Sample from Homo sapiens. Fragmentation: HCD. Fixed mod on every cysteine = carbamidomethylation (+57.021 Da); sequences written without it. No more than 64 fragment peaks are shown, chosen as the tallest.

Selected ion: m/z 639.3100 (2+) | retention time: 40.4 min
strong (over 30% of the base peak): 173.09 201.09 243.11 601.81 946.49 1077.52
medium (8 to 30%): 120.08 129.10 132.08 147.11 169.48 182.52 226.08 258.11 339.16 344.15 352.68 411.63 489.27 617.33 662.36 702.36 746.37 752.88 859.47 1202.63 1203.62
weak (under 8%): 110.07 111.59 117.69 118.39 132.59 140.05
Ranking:
1. AEMSLEQDNIK - 0.99
Theoretical neutral mass: 1276.5969 Da
Backbone bonds with an ion: 5 of 10
Precursor neutral mass: 1276.605 Da
What each peak is: [(129.10, "y1-H2O+"), (147.11, "y1+"), (173.09, "a2+"), (201.09, "b2+"), (489.27, "y4+"), (617.33, "y5+"), (946.49, "y8+")]